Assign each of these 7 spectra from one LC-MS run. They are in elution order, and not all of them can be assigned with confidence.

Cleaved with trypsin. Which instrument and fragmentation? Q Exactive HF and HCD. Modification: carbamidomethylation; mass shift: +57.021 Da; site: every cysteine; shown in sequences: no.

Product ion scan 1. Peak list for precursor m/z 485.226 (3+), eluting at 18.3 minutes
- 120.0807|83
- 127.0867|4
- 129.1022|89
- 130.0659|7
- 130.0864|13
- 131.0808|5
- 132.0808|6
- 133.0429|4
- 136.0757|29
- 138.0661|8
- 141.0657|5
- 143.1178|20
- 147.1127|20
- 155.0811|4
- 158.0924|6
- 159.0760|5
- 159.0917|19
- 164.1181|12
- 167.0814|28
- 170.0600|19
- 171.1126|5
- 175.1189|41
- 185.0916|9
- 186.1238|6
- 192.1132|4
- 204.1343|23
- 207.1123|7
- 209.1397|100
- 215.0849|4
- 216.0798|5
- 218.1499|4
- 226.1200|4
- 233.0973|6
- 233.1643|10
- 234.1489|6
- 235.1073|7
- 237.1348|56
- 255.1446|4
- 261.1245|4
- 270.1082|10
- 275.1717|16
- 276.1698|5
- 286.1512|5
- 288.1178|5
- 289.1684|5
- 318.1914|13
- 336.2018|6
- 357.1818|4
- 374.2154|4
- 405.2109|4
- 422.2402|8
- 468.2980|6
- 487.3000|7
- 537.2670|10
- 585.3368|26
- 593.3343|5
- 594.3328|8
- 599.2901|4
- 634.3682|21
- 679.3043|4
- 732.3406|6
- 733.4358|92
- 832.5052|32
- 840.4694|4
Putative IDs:
  EMLKDN[+0.9840]GQDFAGK | 80%
  none of these | 20%
Assignments:
y1 +K 147.1127
y2 +G 204.1343
y3 +A 275.1717
y4 +F 422.2402
y5 +D 537.2670
y1-18 129.1022
y1-17 130.0864
y2-18 186.1238
y4-17 405.2109
b5-18 599.2901
a2 233.0973
imm F 120.0807

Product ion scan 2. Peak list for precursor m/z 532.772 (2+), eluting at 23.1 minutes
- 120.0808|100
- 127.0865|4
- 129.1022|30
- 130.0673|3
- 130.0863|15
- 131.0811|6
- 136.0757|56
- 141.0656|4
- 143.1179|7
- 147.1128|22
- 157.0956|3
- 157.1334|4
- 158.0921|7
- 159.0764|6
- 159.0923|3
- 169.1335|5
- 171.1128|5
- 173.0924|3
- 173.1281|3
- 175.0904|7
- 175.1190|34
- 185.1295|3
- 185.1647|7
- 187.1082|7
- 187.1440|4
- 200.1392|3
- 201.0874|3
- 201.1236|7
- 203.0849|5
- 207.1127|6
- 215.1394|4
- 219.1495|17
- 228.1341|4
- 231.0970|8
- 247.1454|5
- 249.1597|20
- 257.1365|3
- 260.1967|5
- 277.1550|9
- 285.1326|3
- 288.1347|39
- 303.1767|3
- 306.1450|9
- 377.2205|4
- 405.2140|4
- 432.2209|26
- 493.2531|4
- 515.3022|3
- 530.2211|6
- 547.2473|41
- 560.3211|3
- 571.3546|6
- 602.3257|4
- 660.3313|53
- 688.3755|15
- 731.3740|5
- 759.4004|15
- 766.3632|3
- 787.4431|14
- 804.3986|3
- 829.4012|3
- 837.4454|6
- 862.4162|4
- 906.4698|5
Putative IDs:
  GTFVIN[+0.9840]GAER | 99%
Assignments:
y1 +R 175.1190
y4 +GAE 432.2209
y5 +N[+0.9840] 547.2473
y6 +I 660.3313
y7 +V 759.4004
y8 +F 906.4698
b2 +GT 159.0764
b3 +F 306.1450
b4 +V 405.2140
y1-17 158.0921
y5-17 530.2211
b2-18 141.0656
b3-18 288.1347
a2 131.0811
a4 377.2205
internal AE-28 173.0924
internal AE 201.0874
internal FV-28 219.1495
internal FV 247.1454
imm F 120.0808

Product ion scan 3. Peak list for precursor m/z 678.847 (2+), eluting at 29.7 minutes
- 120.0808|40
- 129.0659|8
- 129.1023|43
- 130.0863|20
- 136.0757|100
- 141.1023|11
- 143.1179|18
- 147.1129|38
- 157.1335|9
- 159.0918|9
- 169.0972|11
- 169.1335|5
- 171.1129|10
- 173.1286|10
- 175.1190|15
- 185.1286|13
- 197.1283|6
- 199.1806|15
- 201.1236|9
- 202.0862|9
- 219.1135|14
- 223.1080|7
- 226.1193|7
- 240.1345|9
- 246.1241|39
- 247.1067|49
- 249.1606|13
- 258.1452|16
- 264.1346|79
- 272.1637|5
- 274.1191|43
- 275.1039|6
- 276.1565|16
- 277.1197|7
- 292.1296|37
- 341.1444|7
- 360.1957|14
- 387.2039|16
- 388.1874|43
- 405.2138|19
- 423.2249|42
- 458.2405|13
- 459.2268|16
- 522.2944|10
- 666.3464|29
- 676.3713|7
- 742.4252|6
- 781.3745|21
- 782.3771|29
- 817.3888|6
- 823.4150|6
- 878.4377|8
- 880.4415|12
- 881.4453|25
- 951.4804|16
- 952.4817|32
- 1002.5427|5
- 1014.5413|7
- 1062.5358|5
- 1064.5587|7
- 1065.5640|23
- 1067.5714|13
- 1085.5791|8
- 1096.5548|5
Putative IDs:
  QYIAVDGSVFEK as its M+1 isotope | 99%
Assignments:
y1 +K 147.1129
y2 +E 276.1565
y3 +F 423.2249
y4 +V 522.2944
y6 +GS 666.3464
y7 +D 781.3745
y8 +V 880.4415
y9 +A 951.4804
y10 +I 1064.5587
b2 +QY 292.1296
b3 +I 405.2138
y1-18 129.1023
y1-17 130.0863
y2-18 258.1452
b2-18 274.1191
b2-17 275.1039
b3-18 387.2039
b3-17 388.1874
b4-18 458.2405
b4-17 459.2268
b10-18 1062.5358
a2 264.1346
internal AV-28 143.1179
internal IA-28 157.1335
internal AV 171.1129
internal IA 185.1286
internal FE 277.1197
imm F 120.0808
imm Y 136.0757
y7 iso1 782.3771
y8 iso1 881.4453
y9 iso1 952.4817
y10 iso1 1065.5640

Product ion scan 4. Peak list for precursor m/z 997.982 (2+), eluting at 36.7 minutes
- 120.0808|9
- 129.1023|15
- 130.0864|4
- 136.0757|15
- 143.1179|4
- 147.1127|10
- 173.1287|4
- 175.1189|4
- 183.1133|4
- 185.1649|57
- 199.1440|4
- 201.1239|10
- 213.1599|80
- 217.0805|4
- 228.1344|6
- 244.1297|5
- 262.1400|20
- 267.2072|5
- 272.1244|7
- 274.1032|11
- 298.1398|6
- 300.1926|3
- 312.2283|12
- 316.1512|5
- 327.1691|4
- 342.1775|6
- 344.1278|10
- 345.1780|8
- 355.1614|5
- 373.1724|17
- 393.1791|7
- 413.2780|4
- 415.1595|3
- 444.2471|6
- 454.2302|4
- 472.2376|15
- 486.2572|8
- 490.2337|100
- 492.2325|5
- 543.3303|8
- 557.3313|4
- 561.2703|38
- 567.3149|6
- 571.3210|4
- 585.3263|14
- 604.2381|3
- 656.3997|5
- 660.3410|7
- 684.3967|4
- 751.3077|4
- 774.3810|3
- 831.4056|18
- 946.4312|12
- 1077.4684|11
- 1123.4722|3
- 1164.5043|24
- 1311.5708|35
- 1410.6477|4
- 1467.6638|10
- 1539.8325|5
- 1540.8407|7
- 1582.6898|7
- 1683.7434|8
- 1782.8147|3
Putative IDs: unidentified

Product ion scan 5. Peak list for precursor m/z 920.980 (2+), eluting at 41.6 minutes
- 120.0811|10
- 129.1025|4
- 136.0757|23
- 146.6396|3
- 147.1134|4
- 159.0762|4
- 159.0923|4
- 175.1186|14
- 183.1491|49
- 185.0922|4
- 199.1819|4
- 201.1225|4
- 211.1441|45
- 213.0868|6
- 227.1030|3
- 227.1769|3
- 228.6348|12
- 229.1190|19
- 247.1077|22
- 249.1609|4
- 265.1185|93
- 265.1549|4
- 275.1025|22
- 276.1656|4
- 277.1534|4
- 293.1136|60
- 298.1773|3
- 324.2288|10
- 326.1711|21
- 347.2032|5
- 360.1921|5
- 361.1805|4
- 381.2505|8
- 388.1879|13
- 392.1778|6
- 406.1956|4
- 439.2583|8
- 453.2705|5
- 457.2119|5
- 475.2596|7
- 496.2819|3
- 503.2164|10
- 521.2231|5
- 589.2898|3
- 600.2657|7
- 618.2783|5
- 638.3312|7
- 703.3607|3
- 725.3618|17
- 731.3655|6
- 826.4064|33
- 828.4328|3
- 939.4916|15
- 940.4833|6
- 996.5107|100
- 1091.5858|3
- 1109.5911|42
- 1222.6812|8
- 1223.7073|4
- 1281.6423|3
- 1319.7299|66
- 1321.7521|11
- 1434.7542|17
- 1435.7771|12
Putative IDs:
  EYIDPLLGLTSYQATR as its M+1 isotope | 99%
Assignments:
y1 +R 175.1186
y2 +T 276.1656
y3 +A 347.2032
y4 +Q 475.2596
y5 +Y 638.3312
y6 +S 725.3618
y7 +T 826.4064
y8 +L 939.4916
y9 +G 996.5107
y10 +L 1109.5911
y11 +L 1222.6812
y12 +P 1319.7299
y13 +D 1434.7542
b2 +EY 293.1136
b3 +I 406.1956
b4 +D 521.2231
b5 +P 618.2783
b6 +L 731.3655
y10-18 1091.5858
b2-18 275.1025
b3-18 388.1879
b4-18 503.2164
b5-18 600.2657
a2 265.1185
a6 703.3607
internal PL-28 183.1491
internal DP-28 185.0922
internal LL-28 199.1819
internal ID-28 201.1225
internal PL 211.1441
internal DP 213.0868
internal LL 227.1769
internal ID 229.1190
internal YI-28 249.1609
internal YI 277.1534
internal PLL 324.2288
internal IDP 326.1711
internal PLLG 381.2505
internal IDPL 439.2583
imm Y 136.0757

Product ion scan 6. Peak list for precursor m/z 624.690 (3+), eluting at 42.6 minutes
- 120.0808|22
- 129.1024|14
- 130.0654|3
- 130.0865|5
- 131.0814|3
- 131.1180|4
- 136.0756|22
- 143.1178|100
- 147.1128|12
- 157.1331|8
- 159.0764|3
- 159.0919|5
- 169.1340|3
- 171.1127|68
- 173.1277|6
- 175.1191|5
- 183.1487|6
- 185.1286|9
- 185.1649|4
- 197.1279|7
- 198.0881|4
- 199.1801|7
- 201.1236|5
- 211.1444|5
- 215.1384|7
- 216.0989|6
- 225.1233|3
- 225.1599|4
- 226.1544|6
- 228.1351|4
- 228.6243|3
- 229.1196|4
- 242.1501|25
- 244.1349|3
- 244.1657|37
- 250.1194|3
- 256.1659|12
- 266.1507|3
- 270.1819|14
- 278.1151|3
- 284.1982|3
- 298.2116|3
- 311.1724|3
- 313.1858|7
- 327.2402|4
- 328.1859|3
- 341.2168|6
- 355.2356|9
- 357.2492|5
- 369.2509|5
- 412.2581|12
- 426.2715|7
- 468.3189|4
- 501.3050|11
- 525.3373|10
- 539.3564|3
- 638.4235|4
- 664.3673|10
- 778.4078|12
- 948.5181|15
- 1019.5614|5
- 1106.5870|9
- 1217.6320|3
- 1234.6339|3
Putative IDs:
  AVVAALLETAGLN[+0.9840]YGALPK | 60%
  AVVAALLETAGLNYGALPK as its M+1 isotope | 20%
  none of these | 20%
Assignments for the leading candidate:
y1 +K 147.1128
y2 +P 244.1657
y3 +L 357.2492
y12 1234.6339
b2 +AV 171.1127
b3 +V 270.1819
b4 +A 341.2168
b5 +A 412.2581
b6 +L 525.3373
b7 +L 638.4235
y1-18 129.1024
y1-17 130.0865
y2-18 226.1544
a2 143.1178
internal AL-28 157.1331
internal LP-28 183.1487
internal AL 185.1286
internal LN[+0.9840]-28 201.1236
internal LP 211.1444
internal LN[+0.9840] 229.1196
internal VAA 242.1501
internal AAL 256.1659
internal ALL 298.2116
internal VAAL 355.2356
internal AALL 369.2509
imm Y 136.0756

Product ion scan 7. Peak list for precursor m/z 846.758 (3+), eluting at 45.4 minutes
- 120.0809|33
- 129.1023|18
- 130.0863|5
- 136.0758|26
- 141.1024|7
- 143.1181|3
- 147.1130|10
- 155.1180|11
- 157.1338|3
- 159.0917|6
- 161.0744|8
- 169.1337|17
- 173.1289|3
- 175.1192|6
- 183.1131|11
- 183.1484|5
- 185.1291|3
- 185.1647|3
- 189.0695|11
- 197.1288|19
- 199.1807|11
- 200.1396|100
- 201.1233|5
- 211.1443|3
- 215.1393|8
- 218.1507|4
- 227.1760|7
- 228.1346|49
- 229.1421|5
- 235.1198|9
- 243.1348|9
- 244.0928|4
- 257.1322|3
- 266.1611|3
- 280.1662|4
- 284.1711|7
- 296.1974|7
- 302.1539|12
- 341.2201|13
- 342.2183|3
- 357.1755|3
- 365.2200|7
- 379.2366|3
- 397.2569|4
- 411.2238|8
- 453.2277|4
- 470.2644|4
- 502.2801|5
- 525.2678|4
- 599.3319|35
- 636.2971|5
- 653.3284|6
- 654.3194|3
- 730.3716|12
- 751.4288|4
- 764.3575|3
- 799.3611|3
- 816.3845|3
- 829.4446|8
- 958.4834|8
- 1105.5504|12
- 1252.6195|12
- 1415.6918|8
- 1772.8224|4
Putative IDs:
  NIIEPVVDNQYFFEVMPHFAK as its M+1 isotope | 99%
Assignments:
y1 +K 147.1130
y2 +A 218.1507
y3 +F 365.2200
y3^2 183.1131
y4 +H 502.2801
y5 +P 599.3319
y6 +M 730.3716
y7 +V 829.4446
y8 +E 958.4834
y9 +F 1105.5504
y10 +F 1252.6195
y11 +Y 1415.6918
y14 +DNQ 1772.8224
b2 +NI 228.1346
b3 +I 341.2201
b4 +E 470.2644
y1-18 129.1023
y1-17 130.0863
y2-17 201.1233
y6-17^2 357.1755
a2 200.1396
internal PV-28 169.1337
internal PV 197.1288
internal II-28 199.1807
internal IE-28 215.1393
internal II 227.1760
internal PH 235.1198
internal IE 243.1348
internal PVV 296.1974
internal PVVD 411.2238
internal PHFA 453.2277
internal PVVDN 525.2678
internal PVVDNQ 653.3284
imm F 120.0809
imm Y 136.0758